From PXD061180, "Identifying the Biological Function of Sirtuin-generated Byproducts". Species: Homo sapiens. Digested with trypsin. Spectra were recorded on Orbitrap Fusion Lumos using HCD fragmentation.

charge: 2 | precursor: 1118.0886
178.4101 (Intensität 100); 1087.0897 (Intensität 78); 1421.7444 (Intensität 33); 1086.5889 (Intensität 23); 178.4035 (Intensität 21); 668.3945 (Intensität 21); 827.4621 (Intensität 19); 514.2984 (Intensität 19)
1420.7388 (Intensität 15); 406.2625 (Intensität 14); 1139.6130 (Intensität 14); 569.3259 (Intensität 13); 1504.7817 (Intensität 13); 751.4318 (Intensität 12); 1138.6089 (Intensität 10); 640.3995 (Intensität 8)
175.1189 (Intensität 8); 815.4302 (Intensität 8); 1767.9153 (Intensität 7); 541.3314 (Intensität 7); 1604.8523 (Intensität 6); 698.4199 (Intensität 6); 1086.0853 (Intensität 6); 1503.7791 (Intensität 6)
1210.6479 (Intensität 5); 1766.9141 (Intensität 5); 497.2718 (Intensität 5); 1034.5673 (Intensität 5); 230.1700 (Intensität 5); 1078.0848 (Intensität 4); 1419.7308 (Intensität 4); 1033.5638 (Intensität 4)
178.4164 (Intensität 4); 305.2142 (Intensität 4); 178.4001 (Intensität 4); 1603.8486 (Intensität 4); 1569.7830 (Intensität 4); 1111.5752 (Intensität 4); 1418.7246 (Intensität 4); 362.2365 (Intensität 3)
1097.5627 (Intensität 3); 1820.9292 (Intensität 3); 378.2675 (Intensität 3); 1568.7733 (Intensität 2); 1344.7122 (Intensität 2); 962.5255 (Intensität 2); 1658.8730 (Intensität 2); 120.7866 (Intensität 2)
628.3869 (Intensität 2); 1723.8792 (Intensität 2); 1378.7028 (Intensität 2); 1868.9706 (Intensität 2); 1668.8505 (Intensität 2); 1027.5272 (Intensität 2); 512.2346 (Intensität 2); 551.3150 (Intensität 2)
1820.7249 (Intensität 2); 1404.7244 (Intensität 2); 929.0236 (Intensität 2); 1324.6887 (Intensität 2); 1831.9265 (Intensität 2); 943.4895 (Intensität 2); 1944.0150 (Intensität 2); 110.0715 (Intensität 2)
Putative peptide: [+304.2071]-TYVM[+15.9949]PNAPVDEAIPLER
Estimated confidence: 0.99
Close rivals: n/a
PTMs: a TMTpro tag on the N-terminus and oxidation on M4; Explained intensity: 35%; Source protein: Endonuclease G, mitochondrial (ENDOG, Q14249); Position in protein: 246-262; Taxon: Homo sapiens; Neutral mass: 2234.163 Da
Peaks accounted for:
178.4101 (Intensität 100) <?>; 1087.0897 (Intensität 78) <?>; 1421.7444 (Intensität 33) <?>; 1086.5889 (Intensität 23) <?>; 178.4035 (Intensität 21) <?>; 668.3945 (Intensität 21) <b3>; 827.4621 (Intensität 19) <y7>; 514.2984 (Intensität 19) <y4>
1420.7388 (Intensität 15) <y13>; 406.2625 (Intensität 14) <b1>; 1139.6130 (Intensität 14) <?>; 569.3259 (Intensität 13) <b2>; 1504.7817 (Intensität 13) <?>; 751.4318 (Intensität 12) <b4-CH4SO>; 1138.6089 (Intensität 10) <y10>; 640.3995 (Intensität 8) <a3>
175.1189 (Intensität 8) <y1>; 815.4302 (Intensität 8) <b4>; 1767.9153 (Intensität 7) <?>; 541.3314 (Intensität 7) <a2>; 1604.8523 (Intensität 6) <?>; 698.4199 (Intensität 6) <y6>; 1086.0853 (Intensität 6) <p-CH4SO++>; 1503.7791 (Intensität 6) <y14-CH4SO>
1210.6479 (Intensität 5) <?>; 1766.9141 (Intensität 5) <?>; 497.2718 (Intensität 5) <y4-NH3>; 1034.5673 (Intensität 5) <b7-CH4SO M+1>; 230.1700 (Intensität 5) <?>; 1078.0848 (Intensität 4) <?>; 1419.7308 (Intensität 4) <?>; 1033.5638 (Intensität 4) <b7-CH4SO>
178.4164 (Intensität 4) <?>; 305.2142 (Intensität 4) <cleaved tag>; 178.4001 (Intensität 4) <?>; 1603.8486 (Intensität 4) <?>; 1569.7830 (Intensität 4) <?>; 1111.5752 (Intensität 4) <?>; 1418.7246 (Intensität 4) <?>; 362.2365 (Intensität 3) <?>
1097.5627 (Intensität 3) <b7>; 1820.9292 (Intensität 3) <?>; 378.2675 (Intensität 3) <a1>; 1568.7733 (Intensität 2) <?>; 1344.7122 (Intensität 2) <b10-CH4SO>; 962.5255 (Intensität 2) <b6-CH4SO>; 1658.8730 (Intensität 2) <?>; 120.7866 (Intensität 2) <?>
628.3869 (Intensität 2) <?>; 1723.8792 (Intensität 2) <?>; 1378.7028 (Intensität 2) <?>; 1868.9706 (Intensität 2) <?>; 1668.8505 (Intensität 2) <?>; 1027.5272 (Intensität 2) <?>; 512.2346 (Intensität 2) <int(PVDEA)>; 551.3150 (Intensität 2) <b2-H2O>
1820.7249 (Intensität 2) <?>; 1404.7244 (Intensität 2) <?>; 929.0236 (Intensität 2) <?>; 1324.6887 (Intensität 2) <?>; 1831.9265 (Intensität 2) <?>; 943.4895 (Intensität 2) <?>; 1944.0150 (Intensität 2) <?>; 110.0715 (Intensität 2) <?>